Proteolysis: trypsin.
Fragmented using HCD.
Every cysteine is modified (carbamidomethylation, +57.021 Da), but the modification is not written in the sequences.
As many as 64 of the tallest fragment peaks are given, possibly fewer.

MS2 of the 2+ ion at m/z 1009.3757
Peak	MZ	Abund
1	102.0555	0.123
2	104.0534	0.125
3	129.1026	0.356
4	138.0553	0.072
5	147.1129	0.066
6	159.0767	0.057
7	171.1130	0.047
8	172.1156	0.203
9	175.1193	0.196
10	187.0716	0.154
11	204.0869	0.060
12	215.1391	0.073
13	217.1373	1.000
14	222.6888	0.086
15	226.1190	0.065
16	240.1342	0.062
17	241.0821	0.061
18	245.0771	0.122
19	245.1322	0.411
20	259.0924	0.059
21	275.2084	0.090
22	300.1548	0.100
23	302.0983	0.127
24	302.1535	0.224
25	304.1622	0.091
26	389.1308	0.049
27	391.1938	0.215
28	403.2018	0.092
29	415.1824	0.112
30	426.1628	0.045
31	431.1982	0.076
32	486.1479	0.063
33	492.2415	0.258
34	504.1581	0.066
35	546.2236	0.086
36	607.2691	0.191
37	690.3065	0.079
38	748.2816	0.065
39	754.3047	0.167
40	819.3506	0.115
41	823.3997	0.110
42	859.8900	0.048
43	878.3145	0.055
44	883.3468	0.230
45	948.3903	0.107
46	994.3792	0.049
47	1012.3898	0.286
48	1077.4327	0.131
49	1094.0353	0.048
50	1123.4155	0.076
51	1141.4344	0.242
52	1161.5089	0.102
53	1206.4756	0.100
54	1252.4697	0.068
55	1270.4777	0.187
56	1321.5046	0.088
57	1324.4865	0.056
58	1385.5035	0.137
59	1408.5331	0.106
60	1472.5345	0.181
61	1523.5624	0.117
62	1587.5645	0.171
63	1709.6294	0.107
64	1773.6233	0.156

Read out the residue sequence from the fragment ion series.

At charge 2+, a precursor m/z of 1009.3757 gives a neutral mass of 2016.737 Da.

y-ion ladder, read starting at the C-terminus, from H2O plus a proton (19.018):
y1 175.1193: +156.1015 = R
y2 304.1622: +129.0429 = E
y3 391.1938: +87.0316 = S
y4 492.2415: +101.0477 = T
y5 607.2691: +115.0276 = D
y6 754.3047: +147.0356 = M(+15.99)
y7 883.3468: +129.0421 = E
y8 1012.3898: +129.0430 = E
y9 1141.4344: +129.0446 = E
y10 1270.4777: +129.0433 = E
y11 1385.5035: +115.0258 = D
y12 1472.5345: +87.0310 = S
y13 1587.5645: +115.0300 = D
y15 1773.6233: +186.0588 = a gap that could be A + D, or E + G
Between the last y ion and the whole peptide (MH+): 244.12 = a gap that could be F + P, or L/I + M

Reading from the N-terminal end, the b series starts at a proton (1.007):
b2 245.1322: +244.1249 = a gap that could be F + P, or L/I + M
b3 302.1535: +57.0213 = G
b4 431.1982: +129.0447 = E
b5 546.2236: +115.0254 = D
b7 748.2816: +202.0580 = a gap that could be A + M, or D + S

Partial sequence: [244.1249 Da]GEDSDEEEEM(ox)DTSER.

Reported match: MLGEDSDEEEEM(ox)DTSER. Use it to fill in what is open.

The gap of 244.1249 is ML, calculated 244.125.
The peptide's calculated mass is 2016.741 Da.

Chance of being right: 0.99
Interpreted peaks: 102.0555 [imm E], 104.0534 [imm M], 159.0767 [internal GE-CO], 171.1130 [internal LG], 175.1193 [y1], 187.0716 [internal GE], 217.1373 [a2], 241.0821 [internal EE-H2O], 245.0771 [internal ED], 245.1322 [b2], 259.0924 [internal EE], 300.1548 [internal LGE], 302.0983 [internal GED], 302.1535 [b3], 304.1622 [y2], 389.1308 [internal GEDS], 391.1938 [y3], 403.2018 [a4], 415.1824 [internal LGED], 431.1982 [b4], 492.2415 [y4], 546.2236 [b5], 607.2691 [y5], 690.3065 [y6-CH4SO], 748.2816 [b7], 754.3047 [y6], 819.3506 [y7-CH4SO], 878.3145 [y15-H2O++], 883.3468 [y7], 948.3903 [y8-CH4SO], 994.3792 [y8-H2O], 1012.3898 [y8], 1077.4327 [y9-CH4SO], 1123.4155 [y9-H2O], 1141.4344 [y9], 1206.4756 [y10-CH4SO], 1252.4697 [y10-H2O], 1270.4777 [y10], 1321.5046 [y11-CH4SO], 1385.5035 [y11], 1408.5331 [y12-CH4SO], 1472.5345 [y12], 1523.5624 [y13-CH4SO], 1587.5645 [y13], 1709.6294 [y15-CH4SO], 1773.6233 [y15]